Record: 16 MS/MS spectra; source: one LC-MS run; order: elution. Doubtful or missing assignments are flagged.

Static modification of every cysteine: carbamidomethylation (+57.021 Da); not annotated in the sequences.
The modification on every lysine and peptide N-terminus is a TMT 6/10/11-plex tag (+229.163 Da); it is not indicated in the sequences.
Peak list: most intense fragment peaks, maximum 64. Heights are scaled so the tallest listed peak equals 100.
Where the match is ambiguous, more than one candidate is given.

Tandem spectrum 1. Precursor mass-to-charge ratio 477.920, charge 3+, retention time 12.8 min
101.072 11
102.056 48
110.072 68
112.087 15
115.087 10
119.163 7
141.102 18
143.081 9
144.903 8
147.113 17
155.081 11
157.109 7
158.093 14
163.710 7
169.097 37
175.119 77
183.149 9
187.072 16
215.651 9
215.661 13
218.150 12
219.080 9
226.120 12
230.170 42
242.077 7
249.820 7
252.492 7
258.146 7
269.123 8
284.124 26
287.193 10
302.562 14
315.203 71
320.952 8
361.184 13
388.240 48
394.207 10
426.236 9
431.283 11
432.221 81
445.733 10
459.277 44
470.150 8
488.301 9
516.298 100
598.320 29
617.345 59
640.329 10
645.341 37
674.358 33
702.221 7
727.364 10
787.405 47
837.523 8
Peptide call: no reliable match

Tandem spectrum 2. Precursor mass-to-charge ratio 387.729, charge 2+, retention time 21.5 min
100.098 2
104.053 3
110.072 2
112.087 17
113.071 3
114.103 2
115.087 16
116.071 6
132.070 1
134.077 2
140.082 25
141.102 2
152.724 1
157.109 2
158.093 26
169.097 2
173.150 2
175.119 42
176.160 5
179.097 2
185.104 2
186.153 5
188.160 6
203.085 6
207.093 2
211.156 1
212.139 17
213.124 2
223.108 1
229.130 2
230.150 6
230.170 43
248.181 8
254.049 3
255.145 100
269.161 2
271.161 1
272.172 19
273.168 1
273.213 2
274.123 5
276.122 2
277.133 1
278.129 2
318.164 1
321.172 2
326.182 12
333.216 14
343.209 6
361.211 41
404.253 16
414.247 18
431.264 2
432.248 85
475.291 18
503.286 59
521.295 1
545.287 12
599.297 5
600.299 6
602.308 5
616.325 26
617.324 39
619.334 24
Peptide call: unknown

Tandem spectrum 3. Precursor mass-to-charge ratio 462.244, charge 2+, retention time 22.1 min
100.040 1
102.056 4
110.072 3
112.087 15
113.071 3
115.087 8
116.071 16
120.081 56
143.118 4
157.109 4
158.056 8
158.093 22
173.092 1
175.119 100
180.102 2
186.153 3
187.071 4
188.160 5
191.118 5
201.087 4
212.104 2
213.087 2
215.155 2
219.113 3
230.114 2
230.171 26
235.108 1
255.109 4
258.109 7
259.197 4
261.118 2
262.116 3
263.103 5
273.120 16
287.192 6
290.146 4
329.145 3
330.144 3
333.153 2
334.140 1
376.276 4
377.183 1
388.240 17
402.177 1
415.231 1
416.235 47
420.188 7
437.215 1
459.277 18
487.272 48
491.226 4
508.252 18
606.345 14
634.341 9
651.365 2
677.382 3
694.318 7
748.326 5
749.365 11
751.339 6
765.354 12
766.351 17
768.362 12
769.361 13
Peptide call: unidentified

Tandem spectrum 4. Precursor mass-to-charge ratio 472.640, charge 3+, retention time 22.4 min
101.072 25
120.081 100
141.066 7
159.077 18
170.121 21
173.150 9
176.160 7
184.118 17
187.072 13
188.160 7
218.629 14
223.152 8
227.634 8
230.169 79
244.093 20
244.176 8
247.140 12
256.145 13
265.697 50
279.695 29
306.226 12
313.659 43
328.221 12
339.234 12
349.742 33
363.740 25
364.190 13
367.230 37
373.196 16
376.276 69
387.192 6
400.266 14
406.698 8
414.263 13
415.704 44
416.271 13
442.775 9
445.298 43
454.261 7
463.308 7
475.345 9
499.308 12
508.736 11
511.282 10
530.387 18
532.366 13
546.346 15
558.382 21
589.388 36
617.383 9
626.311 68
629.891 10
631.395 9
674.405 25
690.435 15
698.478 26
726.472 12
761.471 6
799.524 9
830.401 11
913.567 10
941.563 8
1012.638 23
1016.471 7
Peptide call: unassigned

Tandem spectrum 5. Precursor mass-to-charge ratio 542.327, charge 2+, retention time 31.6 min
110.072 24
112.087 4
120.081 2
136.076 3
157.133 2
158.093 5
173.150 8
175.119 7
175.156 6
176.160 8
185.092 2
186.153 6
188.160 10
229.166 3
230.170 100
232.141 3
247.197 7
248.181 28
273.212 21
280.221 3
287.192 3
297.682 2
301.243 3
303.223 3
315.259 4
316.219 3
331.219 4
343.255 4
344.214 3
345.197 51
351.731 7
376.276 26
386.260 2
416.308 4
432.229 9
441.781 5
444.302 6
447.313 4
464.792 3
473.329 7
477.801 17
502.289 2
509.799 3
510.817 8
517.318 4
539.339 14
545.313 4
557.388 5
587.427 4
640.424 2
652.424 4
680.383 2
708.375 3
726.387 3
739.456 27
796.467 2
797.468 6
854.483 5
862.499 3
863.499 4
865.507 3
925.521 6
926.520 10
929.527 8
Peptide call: none found

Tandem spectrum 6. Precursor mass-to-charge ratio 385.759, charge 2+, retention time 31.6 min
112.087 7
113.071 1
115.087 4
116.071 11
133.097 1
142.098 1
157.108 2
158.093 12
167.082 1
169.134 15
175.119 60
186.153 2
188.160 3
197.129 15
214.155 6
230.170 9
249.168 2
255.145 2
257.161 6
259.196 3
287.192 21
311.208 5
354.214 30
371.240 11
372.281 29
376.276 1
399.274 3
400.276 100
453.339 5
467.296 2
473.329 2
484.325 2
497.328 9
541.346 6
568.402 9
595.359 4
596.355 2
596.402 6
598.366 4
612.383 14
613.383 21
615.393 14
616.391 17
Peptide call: unknown

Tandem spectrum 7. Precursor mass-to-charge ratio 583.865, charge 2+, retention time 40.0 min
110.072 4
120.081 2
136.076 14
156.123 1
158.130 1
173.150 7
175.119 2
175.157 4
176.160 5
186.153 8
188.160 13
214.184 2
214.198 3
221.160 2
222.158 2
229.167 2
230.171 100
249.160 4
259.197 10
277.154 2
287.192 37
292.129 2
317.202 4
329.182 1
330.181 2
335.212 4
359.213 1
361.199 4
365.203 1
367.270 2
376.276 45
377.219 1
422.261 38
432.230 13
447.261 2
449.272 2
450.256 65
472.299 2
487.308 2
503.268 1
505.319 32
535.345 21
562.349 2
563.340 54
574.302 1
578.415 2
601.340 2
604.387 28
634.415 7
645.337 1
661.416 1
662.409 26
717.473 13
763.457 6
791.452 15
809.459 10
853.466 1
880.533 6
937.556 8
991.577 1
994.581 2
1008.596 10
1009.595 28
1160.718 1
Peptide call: unknown

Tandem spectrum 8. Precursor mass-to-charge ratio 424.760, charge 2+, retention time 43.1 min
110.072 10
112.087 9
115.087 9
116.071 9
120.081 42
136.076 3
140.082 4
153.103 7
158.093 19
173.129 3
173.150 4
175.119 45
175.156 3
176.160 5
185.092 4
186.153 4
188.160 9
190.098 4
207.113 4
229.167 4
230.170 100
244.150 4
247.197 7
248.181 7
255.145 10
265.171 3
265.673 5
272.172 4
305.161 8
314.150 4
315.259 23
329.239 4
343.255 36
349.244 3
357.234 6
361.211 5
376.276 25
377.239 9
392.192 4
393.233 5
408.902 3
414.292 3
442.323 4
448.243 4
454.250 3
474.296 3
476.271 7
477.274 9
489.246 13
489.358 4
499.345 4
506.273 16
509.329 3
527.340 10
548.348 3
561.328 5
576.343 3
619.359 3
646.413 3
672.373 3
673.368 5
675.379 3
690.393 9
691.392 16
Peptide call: no reliable match

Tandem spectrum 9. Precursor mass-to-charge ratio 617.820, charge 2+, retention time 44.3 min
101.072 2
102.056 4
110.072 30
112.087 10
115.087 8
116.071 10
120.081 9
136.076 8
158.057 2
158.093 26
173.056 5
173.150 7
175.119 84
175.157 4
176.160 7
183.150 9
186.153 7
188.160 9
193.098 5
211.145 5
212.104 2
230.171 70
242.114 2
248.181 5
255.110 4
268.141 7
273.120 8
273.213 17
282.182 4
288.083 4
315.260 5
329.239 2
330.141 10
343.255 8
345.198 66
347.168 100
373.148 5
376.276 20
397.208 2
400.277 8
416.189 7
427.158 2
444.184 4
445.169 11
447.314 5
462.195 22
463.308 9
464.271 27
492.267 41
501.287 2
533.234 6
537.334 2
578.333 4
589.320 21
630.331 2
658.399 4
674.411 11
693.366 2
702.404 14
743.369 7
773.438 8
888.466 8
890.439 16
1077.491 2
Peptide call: no reliable match

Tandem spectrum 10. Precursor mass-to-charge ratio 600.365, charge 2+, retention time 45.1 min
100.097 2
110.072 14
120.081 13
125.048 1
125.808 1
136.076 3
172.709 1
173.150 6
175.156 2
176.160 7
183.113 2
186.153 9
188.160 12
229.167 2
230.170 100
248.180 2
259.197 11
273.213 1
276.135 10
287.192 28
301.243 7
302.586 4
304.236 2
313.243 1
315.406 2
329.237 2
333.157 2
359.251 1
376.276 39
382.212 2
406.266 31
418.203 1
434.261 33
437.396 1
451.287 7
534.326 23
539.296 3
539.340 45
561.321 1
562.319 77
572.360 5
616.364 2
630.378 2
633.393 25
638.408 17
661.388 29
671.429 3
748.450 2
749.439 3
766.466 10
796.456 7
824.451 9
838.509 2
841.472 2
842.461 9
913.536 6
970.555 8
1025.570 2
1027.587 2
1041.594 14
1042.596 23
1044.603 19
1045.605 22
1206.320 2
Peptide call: unassigned

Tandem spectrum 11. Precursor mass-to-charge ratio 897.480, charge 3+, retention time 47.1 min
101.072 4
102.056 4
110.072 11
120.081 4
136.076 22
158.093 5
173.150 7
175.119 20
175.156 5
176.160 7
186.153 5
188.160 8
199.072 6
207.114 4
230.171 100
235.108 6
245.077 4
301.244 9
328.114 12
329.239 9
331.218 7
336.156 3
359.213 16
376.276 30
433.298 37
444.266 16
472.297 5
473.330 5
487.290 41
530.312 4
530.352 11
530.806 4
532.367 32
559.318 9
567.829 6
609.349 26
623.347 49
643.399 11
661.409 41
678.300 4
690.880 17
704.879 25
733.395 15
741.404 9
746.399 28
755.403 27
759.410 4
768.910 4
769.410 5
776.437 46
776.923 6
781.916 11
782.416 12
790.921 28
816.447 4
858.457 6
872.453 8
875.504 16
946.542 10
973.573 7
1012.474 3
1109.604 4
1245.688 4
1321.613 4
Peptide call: unassigned

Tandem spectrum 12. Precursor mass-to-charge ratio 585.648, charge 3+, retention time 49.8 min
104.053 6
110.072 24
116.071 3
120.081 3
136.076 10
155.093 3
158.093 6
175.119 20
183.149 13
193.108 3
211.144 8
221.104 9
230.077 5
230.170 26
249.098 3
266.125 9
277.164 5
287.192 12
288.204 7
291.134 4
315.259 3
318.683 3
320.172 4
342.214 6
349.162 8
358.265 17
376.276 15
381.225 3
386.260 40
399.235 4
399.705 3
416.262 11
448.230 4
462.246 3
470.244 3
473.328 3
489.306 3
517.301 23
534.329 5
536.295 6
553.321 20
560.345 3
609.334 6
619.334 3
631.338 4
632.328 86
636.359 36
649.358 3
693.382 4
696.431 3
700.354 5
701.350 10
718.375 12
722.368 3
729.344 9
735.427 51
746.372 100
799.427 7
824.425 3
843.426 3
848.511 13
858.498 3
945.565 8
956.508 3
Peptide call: none found

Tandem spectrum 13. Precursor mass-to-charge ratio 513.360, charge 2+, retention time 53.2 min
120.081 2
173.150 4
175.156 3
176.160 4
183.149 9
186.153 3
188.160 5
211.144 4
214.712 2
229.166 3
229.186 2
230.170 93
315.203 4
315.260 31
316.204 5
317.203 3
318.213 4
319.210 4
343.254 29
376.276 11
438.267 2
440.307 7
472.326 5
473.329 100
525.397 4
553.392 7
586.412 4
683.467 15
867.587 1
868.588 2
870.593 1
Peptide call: unidentified

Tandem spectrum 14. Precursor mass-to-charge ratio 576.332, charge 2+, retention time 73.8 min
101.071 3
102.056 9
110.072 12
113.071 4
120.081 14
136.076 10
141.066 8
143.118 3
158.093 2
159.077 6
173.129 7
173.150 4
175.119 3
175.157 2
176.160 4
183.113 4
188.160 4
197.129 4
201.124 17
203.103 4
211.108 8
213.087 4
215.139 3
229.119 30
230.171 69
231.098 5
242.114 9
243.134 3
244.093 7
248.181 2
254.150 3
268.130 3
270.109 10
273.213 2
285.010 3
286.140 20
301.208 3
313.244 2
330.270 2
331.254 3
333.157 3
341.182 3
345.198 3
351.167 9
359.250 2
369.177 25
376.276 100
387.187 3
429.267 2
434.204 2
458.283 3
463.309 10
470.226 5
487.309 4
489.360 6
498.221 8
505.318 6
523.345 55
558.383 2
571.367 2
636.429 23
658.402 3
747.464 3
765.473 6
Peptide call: no confident match

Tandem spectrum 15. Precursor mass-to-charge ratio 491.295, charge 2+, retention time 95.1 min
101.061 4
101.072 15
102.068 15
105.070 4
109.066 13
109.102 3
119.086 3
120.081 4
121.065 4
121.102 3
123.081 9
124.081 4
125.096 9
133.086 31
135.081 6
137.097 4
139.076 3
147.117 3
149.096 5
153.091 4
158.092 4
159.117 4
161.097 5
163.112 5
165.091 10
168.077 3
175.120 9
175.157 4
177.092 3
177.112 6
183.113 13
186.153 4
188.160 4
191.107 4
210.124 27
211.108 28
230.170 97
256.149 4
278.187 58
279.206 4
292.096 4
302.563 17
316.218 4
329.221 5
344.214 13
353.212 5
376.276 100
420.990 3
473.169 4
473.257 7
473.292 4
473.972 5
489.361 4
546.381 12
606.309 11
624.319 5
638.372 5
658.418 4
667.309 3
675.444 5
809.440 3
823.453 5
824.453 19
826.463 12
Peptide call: no peptide assigned

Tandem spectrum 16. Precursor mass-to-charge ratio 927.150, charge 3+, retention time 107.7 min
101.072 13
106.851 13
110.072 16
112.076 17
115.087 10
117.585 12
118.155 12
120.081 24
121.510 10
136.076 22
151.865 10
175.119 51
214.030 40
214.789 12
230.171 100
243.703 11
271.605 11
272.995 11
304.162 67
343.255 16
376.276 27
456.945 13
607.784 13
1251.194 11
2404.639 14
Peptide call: no peptide assigned

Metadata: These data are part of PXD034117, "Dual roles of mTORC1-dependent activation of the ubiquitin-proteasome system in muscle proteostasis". The analysed material came from Mus musculus. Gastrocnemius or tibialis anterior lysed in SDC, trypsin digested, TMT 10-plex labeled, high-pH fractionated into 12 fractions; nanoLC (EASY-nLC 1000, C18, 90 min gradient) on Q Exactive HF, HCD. The sample: material: skeletal muscle. The digestion used trypsin. These spectra were measured on Q Exactive HF.